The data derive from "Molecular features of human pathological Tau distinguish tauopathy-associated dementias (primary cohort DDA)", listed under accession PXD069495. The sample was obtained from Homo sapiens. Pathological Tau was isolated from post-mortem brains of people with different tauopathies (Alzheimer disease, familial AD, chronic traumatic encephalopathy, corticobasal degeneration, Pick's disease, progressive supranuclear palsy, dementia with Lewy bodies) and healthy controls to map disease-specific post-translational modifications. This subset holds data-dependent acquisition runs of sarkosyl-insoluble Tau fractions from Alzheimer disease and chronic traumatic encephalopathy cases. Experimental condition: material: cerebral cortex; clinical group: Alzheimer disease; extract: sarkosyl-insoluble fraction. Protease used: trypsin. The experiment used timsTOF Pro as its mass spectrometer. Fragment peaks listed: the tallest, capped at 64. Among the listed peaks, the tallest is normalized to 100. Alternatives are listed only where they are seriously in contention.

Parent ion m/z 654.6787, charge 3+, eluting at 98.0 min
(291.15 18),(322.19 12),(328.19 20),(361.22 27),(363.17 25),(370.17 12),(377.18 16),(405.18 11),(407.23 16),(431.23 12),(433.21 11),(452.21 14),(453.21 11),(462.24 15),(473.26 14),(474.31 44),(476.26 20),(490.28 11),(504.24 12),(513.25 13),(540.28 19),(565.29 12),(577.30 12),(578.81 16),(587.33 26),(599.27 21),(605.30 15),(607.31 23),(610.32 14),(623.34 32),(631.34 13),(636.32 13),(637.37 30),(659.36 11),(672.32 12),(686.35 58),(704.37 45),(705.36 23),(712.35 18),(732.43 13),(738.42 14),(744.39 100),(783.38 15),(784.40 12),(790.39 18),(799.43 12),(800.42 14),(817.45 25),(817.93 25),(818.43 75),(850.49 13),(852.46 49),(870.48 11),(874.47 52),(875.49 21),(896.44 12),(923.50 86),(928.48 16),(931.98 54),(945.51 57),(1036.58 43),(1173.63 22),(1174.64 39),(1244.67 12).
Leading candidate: VDLFGWAHLANTYISVR, secure
PTMs: none; Chemical formula: C92H136N24O24; Theoretical neutral mass: 1961.0159 Da; Precursor error: -0.8 ppm; Share of listed intensity explained: 41%; Bond coverage: 13 of 16; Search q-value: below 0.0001; Protein match: Gamma-adducin (ADD3, Q9UEY8); Neutral mass: 1961.014 Da; Stretches of unproven order: G5-W6, S15-R17
Matched peaks:
ion	m/z
b3	328.19
y3	361.22
internal DLFG	433.21
y4	474.31
y10-17^2	578.81
y10^2	587.33
y5	637.37
y6	738.42
y13^2	744.39
y14^2	817.93
y7	852.46
y15^2	874.47
y8	923.50
y16^2	931.98
y9	1036.58
y10	1173.63
y11	1244.67